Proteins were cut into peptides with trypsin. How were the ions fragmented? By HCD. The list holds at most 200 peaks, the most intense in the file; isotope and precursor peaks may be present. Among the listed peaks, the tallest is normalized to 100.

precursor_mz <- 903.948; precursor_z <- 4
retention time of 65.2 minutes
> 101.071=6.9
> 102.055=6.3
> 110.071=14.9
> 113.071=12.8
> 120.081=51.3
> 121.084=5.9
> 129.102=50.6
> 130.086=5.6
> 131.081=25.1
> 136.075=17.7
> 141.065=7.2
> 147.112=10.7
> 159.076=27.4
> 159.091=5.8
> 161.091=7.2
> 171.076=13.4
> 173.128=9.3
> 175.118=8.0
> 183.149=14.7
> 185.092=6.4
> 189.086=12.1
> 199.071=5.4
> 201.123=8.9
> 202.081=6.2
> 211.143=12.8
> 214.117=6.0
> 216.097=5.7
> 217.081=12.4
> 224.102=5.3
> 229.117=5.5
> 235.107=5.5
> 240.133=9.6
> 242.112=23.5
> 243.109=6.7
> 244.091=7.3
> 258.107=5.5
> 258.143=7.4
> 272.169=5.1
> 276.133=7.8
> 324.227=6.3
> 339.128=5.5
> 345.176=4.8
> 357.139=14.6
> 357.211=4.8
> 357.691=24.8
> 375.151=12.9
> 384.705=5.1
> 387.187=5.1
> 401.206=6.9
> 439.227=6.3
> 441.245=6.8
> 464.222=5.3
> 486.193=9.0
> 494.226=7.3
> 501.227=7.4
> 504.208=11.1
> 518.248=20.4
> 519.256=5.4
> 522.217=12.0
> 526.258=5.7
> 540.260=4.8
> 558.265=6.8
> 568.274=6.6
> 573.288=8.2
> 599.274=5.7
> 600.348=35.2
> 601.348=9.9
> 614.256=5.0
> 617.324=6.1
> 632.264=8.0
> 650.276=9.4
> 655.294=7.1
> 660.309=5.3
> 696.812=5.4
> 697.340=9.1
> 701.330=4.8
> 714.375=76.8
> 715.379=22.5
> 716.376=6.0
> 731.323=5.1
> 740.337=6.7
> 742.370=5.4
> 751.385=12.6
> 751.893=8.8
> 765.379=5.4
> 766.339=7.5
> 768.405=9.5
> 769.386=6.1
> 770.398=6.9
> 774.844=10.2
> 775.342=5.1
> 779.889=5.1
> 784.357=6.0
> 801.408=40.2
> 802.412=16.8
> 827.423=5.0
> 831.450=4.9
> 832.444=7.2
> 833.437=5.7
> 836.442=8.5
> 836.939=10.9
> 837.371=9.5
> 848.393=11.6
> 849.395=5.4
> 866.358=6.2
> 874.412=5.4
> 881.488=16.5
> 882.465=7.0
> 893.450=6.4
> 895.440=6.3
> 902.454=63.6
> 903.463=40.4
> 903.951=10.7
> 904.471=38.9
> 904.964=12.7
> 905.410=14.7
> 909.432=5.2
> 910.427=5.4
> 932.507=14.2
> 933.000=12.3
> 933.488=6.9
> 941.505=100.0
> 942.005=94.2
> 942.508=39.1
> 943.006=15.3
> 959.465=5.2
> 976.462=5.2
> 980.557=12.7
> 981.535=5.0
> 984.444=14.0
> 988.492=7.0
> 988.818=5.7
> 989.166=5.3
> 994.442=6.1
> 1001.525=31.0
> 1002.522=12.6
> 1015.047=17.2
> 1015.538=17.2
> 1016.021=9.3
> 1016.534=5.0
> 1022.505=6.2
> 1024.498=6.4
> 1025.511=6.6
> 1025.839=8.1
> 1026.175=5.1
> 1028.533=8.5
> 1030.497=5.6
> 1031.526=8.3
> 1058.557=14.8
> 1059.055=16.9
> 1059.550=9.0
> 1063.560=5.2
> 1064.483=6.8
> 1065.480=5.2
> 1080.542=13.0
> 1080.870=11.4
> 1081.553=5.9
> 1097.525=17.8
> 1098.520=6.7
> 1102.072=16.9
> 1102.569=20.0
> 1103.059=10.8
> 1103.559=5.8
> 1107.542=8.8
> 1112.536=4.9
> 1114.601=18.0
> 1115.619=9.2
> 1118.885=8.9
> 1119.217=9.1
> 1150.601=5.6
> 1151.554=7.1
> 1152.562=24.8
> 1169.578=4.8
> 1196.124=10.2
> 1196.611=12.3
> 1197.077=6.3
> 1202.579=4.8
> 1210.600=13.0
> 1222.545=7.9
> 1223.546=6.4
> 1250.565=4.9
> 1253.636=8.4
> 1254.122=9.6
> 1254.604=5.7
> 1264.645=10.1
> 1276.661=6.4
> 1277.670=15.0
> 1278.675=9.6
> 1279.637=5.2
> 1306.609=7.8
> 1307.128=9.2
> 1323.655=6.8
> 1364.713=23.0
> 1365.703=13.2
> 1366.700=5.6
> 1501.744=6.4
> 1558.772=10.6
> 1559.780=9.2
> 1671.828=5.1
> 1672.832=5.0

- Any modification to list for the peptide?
  No reportable modification.

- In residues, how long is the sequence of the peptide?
  It contains 33 residues.

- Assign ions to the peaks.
  y1+ = 147.112, y4+ = 518.248, y5+ = 617.324, y6+ = 714.375, y6++ = 357.691, y7+ = 801.408, y7++ = 401.206, y9+ = 1001.525, y10+ = 1114.601, y11+ = 1277.670, y12+ = 1364.713, y13+ = 1501.744, y13++ = 751.385, y14+ = 1558.772, y14++ = 779.889, y15++ = 836.442, y17++ = 941.505, y18++ = 1015.047, y19++ = 1058.557, y20++ = 1102.072, y22++ = 1196.124, y23++ = 1253.636, y27+++ = 988.492, b2+ = 159.076, b4+ = 375.151, b5+ = 522.217, b6+ = 650.276, b8+ = 866.358, b9+ = 994.442, b10+ = 1107.542, b11+ = 1222.545, b12++ = 655.294, b24++ = 1306.609, y1-H2O+ = 129.102, y1-NH3+ = 130.086, y2-H2O+ = 258.143, y3-NH3+ = 387.187, y4-NH3+ = 501.227, y6-NH3+ = 697.340, y13-H2O++ = 742.370, y15-H2O++ = 827.423, y17-H2O++ = 932.507, b2-H2O+ = 141.065, b3-H2O+ = 242.112, b4-H2O+ = 357.139, b5-H2O+ = 504.208, b6-H2O+ = 632.264, b13-H2O++ = 696.812, b14-H2O++ = 740.337, a2+ = 131.081, a5+ = 494.226, prec++++ = 903.951, ST-CO internal = 161.091, ST-H2O internal = 171.076, VT-CO internal = 173.128, PI-CO internal = 183.149, SP internal = 185.092, ST internal = 189.086, TD-H2O internal = 199.071, VT internal = 201.123, PI internal = 211.143, VN internal = 214.117, QS internal = 216.097, TD internal = 217.081, LD internal = 229.117, SF internal = 235.107, NQ internal = 243.109, QE internal = 258.107, FQ internal = 276.133, PIL internal = 324.227, SEK internal = 345.176, KLD internal = 357.211, PVNQ internal = 439.227, PVNQE internal = 568.274, immonium Q = 101.071, immonium E = 102.055, immonium H = 110.071, immonium F = 120.081, immonium Y = 136.075, immonium F isotope = 121.084, y4+ isotope = 519.256, y6+ isotope = 715.379, y6+ 2nd isotope = 716.376, y13++ isotope = 751.893, y7+ isotope = 802.412, y15++ isotope = 836.939, y17++ isotope = 942.005, y17++ 2nd isotope = 942.508, y17++ 3rd isotope = 943.006, y27+++ isotope = 988.818, y9+ isotope = 1002.522, y19++ isotope = 1059.055, y19++ 2nd isotope = 1059.550, y20++ isotope = 1102.569, b11+ isotope = 1223.546, y11+ isotope = 1278.675, y14+ isotope = 1559.780

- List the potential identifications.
  GTTDFQSEKLDSTSSFPILGHSYLVTSPVNQEK
Probability: 0.99
Competing matches: none